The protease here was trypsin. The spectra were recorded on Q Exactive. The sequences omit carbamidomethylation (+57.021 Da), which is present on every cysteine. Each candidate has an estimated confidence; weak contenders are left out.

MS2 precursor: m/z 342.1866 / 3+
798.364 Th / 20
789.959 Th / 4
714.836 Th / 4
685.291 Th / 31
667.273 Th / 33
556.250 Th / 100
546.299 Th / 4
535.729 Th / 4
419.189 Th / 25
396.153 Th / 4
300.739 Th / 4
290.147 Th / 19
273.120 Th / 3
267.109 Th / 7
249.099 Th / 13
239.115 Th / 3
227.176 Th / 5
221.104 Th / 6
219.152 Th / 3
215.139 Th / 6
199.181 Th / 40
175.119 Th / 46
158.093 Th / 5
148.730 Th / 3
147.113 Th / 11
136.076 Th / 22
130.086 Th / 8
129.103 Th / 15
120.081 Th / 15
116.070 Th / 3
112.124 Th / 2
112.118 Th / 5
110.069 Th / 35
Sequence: ILLEHEDR, 99%
PTMs: none
Error: +3.0 ppm
Bond coverage: 6 of 7
Protein match: Soluble ligand binding domain-containingprotein (TPE_1069, S5ZTV9)
Observed mass: 1023.538 Da
What each peak is: 175.119 y1 | 290.147 y2 | 419.189 y3 | 556.250 y4 | 685.291 y5 | 227.176 b2 | 158.093 y1-NH3 | 273.120 y2-NH3 | 199.181 a2 | 239.115 internal EH-CO | 249.099 internal EH-H2O | 267.109 internal EH | 396.153 internal EHE | 110.069 imm H